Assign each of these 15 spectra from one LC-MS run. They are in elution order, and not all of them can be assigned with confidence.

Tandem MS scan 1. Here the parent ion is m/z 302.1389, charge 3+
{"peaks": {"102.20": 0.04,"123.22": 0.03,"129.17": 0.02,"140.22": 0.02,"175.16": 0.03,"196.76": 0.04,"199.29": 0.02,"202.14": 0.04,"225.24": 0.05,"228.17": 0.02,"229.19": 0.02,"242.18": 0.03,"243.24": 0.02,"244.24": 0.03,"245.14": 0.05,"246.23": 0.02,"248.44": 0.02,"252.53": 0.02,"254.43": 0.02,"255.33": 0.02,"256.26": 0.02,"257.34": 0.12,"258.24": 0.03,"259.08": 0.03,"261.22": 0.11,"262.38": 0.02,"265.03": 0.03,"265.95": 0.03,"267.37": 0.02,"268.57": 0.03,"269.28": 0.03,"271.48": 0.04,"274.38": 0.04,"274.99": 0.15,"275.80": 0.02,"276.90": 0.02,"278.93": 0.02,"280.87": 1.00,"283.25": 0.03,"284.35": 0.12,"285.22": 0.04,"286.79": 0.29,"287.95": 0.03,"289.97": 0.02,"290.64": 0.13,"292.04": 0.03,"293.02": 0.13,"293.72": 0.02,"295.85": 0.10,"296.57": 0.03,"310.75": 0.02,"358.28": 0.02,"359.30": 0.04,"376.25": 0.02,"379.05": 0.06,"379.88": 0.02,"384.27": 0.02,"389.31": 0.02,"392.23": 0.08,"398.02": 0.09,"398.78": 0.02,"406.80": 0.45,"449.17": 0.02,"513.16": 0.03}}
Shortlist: {"M[Oxidation]HLDMNK": "high"}
Peaks accounted for: [(257.34, "b4++"), (261.22, "y2"), (392.23, "y3"), (398.02, "b3"), (513.16, "b4")]

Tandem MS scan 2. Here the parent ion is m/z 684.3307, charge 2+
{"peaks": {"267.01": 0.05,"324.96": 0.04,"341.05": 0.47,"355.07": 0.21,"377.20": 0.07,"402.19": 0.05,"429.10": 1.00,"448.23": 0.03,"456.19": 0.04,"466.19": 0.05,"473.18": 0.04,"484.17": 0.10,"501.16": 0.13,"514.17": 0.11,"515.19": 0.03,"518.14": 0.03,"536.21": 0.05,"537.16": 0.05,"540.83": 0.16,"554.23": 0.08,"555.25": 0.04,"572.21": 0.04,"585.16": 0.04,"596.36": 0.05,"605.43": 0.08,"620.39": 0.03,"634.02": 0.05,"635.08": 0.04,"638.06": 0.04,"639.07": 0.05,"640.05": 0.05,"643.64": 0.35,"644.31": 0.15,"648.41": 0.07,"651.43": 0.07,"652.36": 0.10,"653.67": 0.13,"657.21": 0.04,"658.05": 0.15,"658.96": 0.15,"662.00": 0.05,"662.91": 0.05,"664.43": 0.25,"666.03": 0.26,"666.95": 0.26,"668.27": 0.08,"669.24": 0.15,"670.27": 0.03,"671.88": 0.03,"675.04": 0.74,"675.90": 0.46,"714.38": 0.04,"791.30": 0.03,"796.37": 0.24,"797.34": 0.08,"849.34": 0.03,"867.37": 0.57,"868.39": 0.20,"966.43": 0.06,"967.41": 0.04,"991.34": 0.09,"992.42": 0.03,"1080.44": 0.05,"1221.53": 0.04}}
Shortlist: {"TGENVANPAHTEK": "high"}
Peaks accounted for: [(377.20, "y3"), (402.19, "b4"), (473.18, "a5"), (484.17, "b5-NH3"), (501.16, "b5"), (514.17, "y4"), (515.19, "y4 iso1"), (540.83, "y10++"), (554.23, "b6-H2O"), (572.21, "b6"), (585.16, "y5"), (605.43, "y11++"), (668.27, "b7-H2O"), (669.24, "b7-NH3"), (670.27, "b7-NH3 iso1"), (675.04, "precursor-H2O++"), (796.37, "y7"), (797.34, "y7 iso1"), (849.34, "y8-H2O"), (867.37, "y8"), (868.39, "y8 iso1"), (966.43, "y9"), (967.41, "y9 iso1"), (991.34, "b10"), (992.42, "b10 iso1"), (1080.44, "y10"), (1221.53, "b12")]

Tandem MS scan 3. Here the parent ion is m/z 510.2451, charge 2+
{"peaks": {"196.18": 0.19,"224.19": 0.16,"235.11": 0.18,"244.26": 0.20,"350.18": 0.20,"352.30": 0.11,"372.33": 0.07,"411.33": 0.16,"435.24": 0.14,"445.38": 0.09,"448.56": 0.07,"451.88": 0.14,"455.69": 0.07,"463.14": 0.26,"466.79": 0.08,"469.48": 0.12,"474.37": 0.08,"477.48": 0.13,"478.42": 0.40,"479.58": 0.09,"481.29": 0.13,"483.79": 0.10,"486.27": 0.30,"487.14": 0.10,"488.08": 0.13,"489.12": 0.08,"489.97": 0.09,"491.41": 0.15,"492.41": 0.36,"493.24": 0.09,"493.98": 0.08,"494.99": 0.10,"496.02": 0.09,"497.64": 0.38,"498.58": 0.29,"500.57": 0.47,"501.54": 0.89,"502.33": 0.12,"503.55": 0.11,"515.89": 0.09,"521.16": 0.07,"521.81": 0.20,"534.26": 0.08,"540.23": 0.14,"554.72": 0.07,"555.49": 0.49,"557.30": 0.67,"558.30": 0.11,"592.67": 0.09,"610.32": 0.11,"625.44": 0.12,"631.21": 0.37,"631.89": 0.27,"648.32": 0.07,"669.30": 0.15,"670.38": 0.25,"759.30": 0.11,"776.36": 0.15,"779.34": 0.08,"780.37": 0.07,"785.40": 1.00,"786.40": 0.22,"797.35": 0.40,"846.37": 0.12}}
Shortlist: {"SM[Oxidation]DLANQPK": "high"}
Peaks accounted for: [(235.11, "b2"), (244.26, "y2"), (350.18, "b3"), (372.33, "y3"), (463.14, "b4"), (466.79, "y8++"), (486.27, "y4"), (487.14, "y4 iso1"), (501.54, "precursor-H2O++"), (534.26, "b5"), (557.30, "y5"), (558.30, "y5 iso1"), (631.21, "b6-NH3"), (648.32, "b6"), (670.38, "y6"), (759.30, "b7-NH3"), (776.36, "b7"), (785.40, "y7"), (786.40, "y7 iso1")]

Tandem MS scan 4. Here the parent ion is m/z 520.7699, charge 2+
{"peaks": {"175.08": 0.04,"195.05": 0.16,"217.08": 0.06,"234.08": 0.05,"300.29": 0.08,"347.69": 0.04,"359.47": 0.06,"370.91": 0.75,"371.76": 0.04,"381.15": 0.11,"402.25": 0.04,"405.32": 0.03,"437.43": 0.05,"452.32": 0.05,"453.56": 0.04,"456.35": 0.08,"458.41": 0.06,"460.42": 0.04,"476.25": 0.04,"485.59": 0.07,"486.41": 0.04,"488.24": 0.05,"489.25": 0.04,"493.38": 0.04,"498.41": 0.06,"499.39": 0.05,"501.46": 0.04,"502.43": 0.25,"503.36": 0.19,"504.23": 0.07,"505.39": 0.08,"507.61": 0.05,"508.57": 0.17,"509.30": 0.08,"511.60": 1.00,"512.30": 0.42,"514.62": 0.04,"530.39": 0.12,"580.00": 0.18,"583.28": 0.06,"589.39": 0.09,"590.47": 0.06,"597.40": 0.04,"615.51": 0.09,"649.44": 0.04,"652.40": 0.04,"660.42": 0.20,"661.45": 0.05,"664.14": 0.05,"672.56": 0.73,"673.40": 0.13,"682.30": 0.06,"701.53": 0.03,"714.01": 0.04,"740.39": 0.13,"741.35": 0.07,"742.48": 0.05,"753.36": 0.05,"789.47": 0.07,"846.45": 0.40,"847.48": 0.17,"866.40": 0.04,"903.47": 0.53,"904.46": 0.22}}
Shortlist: {"HGGEAMVAIR": "high"}
Peaks accounted for: [(175.08, "y1"), (195.05, "b2"), (234.08, "b3-H2O"), (381.15, "b4"), (458.41, "y4"), (511.60, "precursor-H2O++"), (583.28, "b6"), (589.39, "y5"), (660.42, "y6"), (661.45, "y6 iso1"), (682.30, "b7"), (753.36, "b8"), (789.47, "y7"), (846.45, "y8"), (847.48, "y8 iso1"), (866.40, "b9"), (903.47, "y9"), (904.46, "y9 iso1")]

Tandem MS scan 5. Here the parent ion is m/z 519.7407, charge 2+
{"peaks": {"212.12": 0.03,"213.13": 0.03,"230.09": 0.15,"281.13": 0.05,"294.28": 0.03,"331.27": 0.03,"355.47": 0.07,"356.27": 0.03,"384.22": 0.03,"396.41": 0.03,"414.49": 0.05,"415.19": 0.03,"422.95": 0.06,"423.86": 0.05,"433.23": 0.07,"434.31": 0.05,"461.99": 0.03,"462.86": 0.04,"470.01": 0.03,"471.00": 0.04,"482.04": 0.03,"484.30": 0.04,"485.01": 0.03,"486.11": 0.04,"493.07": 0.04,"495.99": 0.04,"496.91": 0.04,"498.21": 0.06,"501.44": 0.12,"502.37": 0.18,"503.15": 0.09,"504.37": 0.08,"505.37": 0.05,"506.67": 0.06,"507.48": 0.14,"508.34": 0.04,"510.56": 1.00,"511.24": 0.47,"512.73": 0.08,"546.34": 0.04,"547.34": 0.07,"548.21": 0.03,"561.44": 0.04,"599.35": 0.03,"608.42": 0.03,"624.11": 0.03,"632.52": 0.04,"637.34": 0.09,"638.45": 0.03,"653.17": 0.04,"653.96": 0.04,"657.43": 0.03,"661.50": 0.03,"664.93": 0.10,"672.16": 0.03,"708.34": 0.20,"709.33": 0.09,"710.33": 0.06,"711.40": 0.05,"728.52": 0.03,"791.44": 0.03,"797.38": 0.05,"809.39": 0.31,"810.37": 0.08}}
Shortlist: {"NDTADEVFK": "high"}
Peaks accounted for: [(212.12, "b2-H2O"), (213.13, "b2-NH3"), (230.09, "b2"), (294.28, "y2"), (331.27, "b3"), (384.22, "b4-H2O"), (510.56, "precursor-H2O++"), (637.34, "y5"), (638.45, "y5 iso1"), (708.34, "y6"), (709.33, "y6 iso1"), (791.44, "y7-H2O"), (809.39, "y7"), (810.37, "y7 iso1")]

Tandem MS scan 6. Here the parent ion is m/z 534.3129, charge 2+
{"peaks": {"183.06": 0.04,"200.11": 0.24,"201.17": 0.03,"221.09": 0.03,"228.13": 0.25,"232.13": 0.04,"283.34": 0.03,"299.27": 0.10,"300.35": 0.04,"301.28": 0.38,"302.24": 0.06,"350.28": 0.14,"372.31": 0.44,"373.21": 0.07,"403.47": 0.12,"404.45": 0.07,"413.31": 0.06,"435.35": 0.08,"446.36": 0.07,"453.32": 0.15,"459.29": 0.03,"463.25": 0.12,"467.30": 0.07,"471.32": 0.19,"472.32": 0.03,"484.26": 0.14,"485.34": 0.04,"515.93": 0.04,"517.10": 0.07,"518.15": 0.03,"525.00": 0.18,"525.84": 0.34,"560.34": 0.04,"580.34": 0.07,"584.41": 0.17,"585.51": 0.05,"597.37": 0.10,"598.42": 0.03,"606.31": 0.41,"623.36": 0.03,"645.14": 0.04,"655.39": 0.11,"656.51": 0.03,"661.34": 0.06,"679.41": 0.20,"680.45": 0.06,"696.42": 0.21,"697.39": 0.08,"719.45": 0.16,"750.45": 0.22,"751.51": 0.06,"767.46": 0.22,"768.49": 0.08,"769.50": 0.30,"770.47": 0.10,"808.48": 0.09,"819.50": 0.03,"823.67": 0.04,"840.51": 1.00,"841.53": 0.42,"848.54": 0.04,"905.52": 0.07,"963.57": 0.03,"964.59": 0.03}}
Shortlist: {"NIANAIVAPGK": "high"}
Peaks accounted for: [(200.11, "a2"), (228.13, "b2"), (299.27, "b3"), (301.28, "y3"), (372.31, "y4"), (373.21, "y4 iso1"), (413.31, "b4"), (453.32, "y5-H2O"), (467.30, "b5-NH3"), (471.32, "y5"), (472.32, "y5 iso1"), (484.26, "b5"), (485.34, "b5 iso1"), (580.34, "b6-NH3"), (584.41, "y6"), (585.51, "y6 iso1"), (597.37, "b6"), (598.42, "b6 iso1"), (655.39, "y7"), (656.51, "y7 iso1"), (679.41, "b7-NH3"), (680.45, "b7-NH3 iso1"), (696.42, "b7"), (697.39, "b7 iso1"), (750.45, "b8-NH3"), (767.46, "b8"), (768.49, "b8 iso1"), (769.50, "y8"), (770.47, "y8 iso1"), (840.51, "y9"), (841.53, "y9 iso1")]

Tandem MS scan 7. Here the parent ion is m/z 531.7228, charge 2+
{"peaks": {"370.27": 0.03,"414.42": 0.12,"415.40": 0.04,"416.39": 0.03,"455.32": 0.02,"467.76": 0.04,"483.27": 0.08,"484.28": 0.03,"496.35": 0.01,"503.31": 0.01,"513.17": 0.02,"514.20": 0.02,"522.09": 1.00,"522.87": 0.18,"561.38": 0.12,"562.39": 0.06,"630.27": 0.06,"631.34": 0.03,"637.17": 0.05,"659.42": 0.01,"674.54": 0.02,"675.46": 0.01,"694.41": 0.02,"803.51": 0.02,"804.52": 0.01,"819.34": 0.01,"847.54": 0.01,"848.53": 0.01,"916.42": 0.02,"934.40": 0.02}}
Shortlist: {"GADC[Carbamidomethyl]YFAMK": "fairly high"}
Peaks accounted for: [(467.76, "y7++"), (934.40, "y7")]

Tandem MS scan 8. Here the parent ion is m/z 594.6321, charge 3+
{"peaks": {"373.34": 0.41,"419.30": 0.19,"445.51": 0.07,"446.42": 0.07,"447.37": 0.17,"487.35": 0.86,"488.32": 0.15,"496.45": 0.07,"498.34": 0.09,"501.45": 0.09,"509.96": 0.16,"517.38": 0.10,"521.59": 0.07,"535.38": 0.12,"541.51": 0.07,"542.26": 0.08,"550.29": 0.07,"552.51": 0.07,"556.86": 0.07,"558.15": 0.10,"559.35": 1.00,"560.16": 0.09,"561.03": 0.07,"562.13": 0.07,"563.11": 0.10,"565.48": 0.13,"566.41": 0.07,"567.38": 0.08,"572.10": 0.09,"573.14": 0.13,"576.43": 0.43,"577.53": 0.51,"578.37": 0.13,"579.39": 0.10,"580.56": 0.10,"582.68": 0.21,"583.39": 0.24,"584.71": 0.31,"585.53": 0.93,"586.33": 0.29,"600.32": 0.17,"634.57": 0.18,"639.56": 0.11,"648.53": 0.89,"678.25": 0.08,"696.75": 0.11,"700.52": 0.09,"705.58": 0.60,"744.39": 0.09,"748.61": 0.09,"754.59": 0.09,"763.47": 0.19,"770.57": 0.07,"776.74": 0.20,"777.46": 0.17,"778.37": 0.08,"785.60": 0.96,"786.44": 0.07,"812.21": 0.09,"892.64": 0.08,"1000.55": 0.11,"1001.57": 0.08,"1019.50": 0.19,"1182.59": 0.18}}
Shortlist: {"VINDREYEYLNPTR": "fairly high"}
Peaks accounted for: [(373.34, "y3"), (487.35, "y4"), (488.32, "y4 iso1"), (501.45, "b8-H2O++"), (600.32, "y5"), (639.56, "b10-H2O++"), (648.53, "b10++"), (705.58, "b11++"), (763.47, "y6"), (785.60, "y12++"), (892.64, "y7"), (1019.50, "b8"), (1182.59, "b9")]

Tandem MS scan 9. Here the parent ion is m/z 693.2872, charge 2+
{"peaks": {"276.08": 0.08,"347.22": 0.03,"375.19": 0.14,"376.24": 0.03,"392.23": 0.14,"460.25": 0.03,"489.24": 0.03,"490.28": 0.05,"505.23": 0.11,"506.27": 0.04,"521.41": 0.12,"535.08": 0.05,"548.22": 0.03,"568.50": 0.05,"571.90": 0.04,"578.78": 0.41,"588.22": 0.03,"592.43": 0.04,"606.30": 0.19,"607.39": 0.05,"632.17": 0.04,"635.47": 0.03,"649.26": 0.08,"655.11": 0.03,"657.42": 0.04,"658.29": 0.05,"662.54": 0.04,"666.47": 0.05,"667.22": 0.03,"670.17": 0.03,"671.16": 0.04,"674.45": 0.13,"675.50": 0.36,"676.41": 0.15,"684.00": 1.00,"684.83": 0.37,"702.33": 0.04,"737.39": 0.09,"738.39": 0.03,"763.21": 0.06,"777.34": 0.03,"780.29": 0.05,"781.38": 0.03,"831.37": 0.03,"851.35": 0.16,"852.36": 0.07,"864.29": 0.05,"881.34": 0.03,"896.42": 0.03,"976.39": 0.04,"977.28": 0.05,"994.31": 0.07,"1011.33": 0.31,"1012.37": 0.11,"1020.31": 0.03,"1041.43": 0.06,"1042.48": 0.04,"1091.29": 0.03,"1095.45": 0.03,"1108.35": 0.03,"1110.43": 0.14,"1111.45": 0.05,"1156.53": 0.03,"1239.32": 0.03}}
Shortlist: {"C[Carbamidomethyl]DVC[Carbamidomethyl]NMTLNMK": "high"}
Peaks accounted for: [(276.08, "b2"), (347.22, "a3"), (375.19, "b3"), (376.24, "b3 iso1"), (392.23, "y3"), (505.23, "y4"), (535.08, "b4"), (588.22, "y5-H2O"), (606.30, "y5"), (607.39, "y5 iso1"), (632.17, "b5-NH3"), (649.26, "b5"), (684.00, "precursor-H2O++"), (737.39, "y6"), (738.39, "y6 iso1"), (763.21, "b6-NH3"), (780.29, "b6"), (781.38, "b6 iso1"), (851.35, "y7"), (852.36, "y7 iso1"), (864.29, "b7-NH3"), (881.34, "b7"), (976.39, "b8-H2O"), (977.28, "b8-NH3"), (1011.33, "y8"), (1012.37, "y8 iso1"), (1091.29, "b9-NH3"), (1108.35, "b9"), (1110.43, "y9"), (1111.45, "y9 iso1"), (1239.32, "b10")]

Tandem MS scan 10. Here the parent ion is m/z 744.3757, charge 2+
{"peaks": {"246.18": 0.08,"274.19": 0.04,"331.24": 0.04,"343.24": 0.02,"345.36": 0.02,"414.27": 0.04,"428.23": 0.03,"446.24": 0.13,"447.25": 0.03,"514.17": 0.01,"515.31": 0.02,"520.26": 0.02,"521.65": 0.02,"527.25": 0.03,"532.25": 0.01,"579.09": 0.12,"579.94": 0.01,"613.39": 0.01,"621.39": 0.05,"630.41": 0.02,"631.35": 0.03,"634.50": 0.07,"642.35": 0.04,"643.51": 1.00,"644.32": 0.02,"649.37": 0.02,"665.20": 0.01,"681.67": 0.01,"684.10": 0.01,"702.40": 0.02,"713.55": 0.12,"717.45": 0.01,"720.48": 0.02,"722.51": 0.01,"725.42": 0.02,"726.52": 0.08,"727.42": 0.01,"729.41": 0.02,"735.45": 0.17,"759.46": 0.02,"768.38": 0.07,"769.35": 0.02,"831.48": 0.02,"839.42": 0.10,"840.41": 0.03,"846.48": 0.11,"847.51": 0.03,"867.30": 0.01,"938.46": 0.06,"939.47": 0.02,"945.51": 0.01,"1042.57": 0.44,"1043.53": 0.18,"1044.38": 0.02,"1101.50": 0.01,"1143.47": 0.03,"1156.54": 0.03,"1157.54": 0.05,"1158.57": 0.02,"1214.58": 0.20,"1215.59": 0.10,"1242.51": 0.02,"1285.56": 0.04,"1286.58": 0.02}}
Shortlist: {"C[Carbamidomethyl]IGDPVSEDAVVVK": "high"}
Peaks accounted for: [(246.18, "y2 or a2"), (274.19, "b2"), (331.24, "b3"), (428.23, "b4-H2O"), (446.24, "b4"), (447.25, "b4 iso1"), (579.09, "y11++"), (630.41, "y6"), (642.35, "b6"), (735.45, "precursor-H2O++"), (846.48, "y8"), (847.51, "y8 iso1"), (1042.57, "y10"), (1043.53, "y10 iso1"), (1143.47, "b11"), (1157.54, "y11"), (1158.57, "y11 iso1"), (1214.58, "y12"), (1215.59, "y12 iso1")]

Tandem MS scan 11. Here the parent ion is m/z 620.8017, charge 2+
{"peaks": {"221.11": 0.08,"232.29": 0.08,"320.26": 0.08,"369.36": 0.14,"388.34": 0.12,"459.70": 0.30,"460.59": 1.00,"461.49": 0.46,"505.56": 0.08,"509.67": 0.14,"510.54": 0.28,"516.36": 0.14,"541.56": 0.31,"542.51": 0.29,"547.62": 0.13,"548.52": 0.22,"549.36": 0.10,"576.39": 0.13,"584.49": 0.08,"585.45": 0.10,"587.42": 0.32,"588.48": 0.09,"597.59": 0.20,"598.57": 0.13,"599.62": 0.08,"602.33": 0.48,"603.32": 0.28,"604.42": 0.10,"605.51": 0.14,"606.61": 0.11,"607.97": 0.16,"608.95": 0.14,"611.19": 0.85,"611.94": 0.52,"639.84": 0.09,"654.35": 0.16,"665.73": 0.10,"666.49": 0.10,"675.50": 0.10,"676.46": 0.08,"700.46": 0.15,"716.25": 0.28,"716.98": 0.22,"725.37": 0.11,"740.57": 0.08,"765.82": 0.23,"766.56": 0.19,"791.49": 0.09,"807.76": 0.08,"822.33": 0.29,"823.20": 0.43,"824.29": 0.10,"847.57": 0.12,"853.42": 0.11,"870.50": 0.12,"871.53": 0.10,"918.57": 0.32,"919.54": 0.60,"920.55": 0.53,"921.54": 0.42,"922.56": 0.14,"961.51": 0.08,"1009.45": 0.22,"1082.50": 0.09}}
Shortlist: {"DDYFIAQGVGR": "fairly high"}
Peaks accounted for: [(232.29, "y2"), (388.34, "y4"), (516.36, "y5"), (541.56, "b4"), (587.42, "y6"), (588.48, "y6 iso1"), (654.35, "b5"), (700.46, "y7"), (725.37, "b6"), (847.57, "y8"), (853.42, "b7"), (1009.45, "b9")]

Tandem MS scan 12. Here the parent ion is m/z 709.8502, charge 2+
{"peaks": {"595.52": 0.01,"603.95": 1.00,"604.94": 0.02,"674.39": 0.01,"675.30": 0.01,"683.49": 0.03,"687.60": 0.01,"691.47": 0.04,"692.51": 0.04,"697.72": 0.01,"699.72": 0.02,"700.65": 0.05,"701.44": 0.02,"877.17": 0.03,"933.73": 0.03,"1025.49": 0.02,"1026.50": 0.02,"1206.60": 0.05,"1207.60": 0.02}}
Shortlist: {"VIPQFEEQWDK": "low"}
Peaks accounted for: [(603.95, "y9++"), (1206.60, "y9"), (1207.60, "y9 iso1")]

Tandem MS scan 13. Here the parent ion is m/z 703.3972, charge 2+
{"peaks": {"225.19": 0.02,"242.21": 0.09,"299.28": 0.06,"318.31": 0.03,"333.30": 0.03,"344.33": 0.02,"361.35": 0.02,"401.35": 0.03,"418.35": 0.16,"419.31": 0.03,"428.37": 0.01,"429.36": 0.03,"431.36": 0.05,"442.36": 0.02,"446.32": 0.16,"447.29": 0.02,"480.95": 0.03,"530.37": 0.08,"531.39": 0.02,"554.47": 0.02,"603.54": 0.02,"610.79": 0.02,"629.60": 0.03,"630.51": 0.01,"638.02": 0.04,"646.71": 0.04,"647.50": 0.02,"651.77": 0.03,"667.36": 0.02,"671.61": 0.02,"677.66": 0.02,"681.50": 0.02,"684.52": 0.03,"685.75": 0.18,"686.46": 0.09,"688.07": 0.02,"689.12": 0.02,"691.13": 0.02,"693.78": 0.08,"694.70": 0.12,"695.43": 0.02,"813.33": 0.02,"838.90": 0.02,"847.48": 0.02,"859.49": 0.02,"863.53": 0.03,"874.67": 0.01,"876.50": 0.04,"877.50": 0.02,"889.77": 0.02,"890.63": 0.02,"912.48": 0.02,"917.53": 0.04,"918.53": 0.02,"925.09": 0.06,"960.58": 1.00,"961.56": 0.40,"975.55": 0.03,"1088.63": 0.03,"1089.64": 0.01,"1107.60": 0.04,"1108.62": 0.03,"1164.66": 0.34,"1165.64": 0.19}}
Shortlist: {"LQGFPYAVVIGNK": "high"}
Peaks accounted for: [(242.21, "b2"), (299.28, "b3"), (318.31, "y3"), (418.35, "a4"), (429.36, "b4-NH3"), (431.36, "y4"), (446.32, "b4"), (447.29, "b4 iso1"), (480.95, "y9++"), (530.37, "y5"), (531.39, "y5 iso1"), (554.47, "y10++"), (694.70, "precursor-H2O++"), (863.53, "y8"), (876.50, "b8"), (877.50, "b8 iso1"), (960.58, "y9"), (961.56, "y9 iso1"), (975.55, "b9"), (1088.63, "b10"), (1107.60, "y10"), (1108.62, "y10 iso1"), (1164.66, "y11"), (1165.64, "y11 iso1")]

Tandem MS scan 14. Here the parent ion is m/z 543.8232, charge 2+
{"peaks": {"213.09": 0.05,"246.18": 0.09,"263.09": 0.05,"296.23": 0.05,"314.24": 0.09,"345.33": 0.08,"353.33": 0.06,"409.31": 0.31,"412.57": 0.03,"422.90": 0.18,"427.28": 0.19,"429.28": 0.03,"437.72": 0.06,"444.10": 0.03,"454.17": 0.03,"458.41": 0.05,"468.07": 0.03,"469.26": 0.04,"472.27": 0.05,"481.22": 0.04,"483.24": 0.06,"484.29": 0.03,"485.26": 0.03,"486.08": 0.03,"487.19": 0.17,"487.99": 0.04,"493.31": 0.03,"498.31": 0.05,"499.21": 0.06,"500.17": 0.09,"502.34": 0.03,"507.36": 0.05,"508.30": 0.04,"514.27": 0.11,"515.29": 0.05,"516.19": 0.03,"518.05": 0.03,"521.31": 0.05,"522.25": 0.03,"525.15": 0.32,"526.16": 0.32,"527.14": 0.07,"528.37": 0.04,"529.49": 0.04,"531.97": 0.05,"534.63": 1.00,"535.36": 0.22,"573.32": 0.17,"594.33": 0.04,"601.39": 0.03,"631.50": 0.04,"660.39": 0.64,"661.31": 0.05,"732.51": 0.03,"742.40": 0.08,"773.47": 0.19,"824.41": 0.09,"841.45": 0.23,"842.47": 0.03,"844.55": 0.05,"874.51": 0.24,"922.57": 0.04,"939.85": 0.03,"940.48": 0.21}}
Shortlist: {"[Acetyl]-AVTLSDLVVK": "high"}
Peaks accounted for: [(213.09, "b2"), (246.18, "y2"), (296.23, "b3-H2O"), (314.24, "b3"), (345.33, "y3"), (409.31, "b4-H2O"), (427.28, "b4"), (437.72, "y8++"), (458.41, "y4"), (487.19, "y9++"), (514.27, "b5"), (534.63, "precursor-H2O++"), (573.32, "y5"), (660.39, "y6"), (661.31, "y6 iso1"), (742.40, "b7"), (773.47, "y7"), (841.45, "b8"), (842.47, "b8 iso1"), (874.51, "y8"), (922.57, "b9-H2O"), (940.48, "b9")]

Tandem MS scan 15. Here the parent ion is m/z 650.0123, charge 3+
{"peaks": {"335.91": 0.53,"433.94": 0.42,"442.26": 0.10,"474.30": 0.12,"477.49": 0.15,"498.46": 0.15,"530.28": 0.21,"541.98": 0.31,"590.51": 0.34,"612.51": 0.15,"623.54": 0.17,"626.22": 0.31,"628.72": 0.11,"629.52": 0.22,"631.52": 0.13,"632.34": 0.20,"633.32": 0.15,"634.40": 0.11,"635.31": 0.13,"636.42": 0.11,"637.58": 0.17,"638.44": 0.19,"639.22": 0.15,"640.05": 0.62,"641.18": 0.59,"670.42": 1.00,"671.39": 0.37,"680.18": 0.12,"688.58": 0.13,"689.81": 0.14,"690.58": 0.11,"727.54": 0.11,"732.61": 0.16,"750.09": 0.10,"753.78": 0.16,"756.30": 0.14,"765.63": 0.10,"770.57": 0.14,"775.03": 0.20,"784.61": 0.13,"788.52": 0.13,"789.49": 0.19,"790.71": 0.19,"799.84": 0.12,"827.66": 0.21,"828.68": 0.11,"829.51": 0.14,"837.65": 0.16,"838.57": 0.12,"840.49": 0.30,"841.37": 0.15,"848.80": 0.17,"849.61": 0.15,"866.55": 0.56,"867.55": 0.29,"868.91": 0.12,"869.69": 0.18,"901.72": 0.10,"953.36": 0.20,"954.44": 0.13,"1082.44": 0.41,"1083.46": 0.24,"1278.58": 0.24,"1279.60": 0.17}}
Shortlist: {"FFFPDSVIEPVPVGQAAK": "fairly high"}
Peaks accounted for: [(335.91, "y7++"), (433.94, "y9++"), (442.26, "b3"), (474.30, "y5"), (498.46, "y10++"), (541.98, "b9++"), (590.51, "b10++"), (640.05, "b11++"), (670.42, "y7"), (671.39, "y7 iso1"), (688.58, "b12++"), (753.78, "y15++"), (827.66, "y16++"), (840.49, "b7"), (841.37, "b7 iso1"), (866.55, "y9"), (867.55, "y9 iso1"), (901.72, "b17++"), (953.36, "b8"), (954.44, "b8 iso1"), (1082.44, "b9"), (1083.46, "b9 iso1"), (1278.58, "b11"), (1279.60, "b11 iso1")]

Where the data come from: The material is from Magallana gigas. Conditions of this sample: material: gill mitochondria; extract: phosphoprotein-enriched mitochondrial proteins. Proteins were digested with trypsin. Fragment ions were generated by CID. Expect fragment mass errors of up to 0.5 m/z.